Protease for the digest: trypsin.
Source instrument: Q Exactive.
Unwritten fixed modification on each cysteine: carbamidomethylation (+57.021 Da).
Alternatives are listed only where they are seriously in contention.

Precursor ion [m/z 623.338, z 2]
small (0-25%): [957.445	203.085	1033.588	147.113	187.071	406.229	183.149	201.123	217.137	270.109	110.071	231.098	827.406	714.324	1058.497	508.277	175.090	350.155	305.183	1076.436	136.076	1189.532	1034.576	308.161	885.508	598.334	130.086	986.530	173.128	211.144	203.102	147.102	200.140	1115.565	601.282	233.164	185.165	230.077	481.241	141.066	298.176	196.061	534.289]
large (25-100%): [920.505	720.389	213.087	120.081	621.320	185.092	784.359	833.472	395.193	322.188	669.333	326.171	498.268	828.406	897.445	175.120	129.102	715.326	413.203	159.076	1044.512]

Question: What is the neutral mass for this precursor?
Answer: It is 1244.661 Da, since (m/z − 1.00728) × 2 gives that value.

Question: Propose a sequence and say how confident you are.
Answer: DPLSIVSQTSAK
Confidence: 99%
Could also be: none in contention

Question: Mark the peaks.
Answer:
  920.505 y9
  720.389 y7
  213.087 b2
  621.320 y6
  185.092 a2
  833.472 y8
  395.193 b4-H2O
  326.171 b3
  129.102 y1-H2O
  413.203 b4
  159.076 int(SA)
  1033.588 y10
  147.113 y1
  406.229 y4
  183.149 int(PL-CO)
  201.123 y2-NH3
  508.277 b5-H2O
  305.183 y3
  308.161 b3-H2O
  130.086 y1-NH3
  211.144 int(PL)
  200.140 y2-H2O
  141.066 int(SA-H2O)
  298.176 a3
  534.289 y5

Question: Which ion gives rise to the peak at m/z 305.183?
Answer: The ion y3 accounts for m/z 305.183: the last 3 residues (SAK), charge 1+.

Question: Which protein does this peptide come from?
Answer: Peptidase A1 domain-containing protein (LOC101264237, K4CLT6), residues 295 to 306.

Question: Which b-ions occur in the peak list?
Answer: b2, b3 and b4.

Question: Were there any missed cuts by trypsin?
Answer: It has none.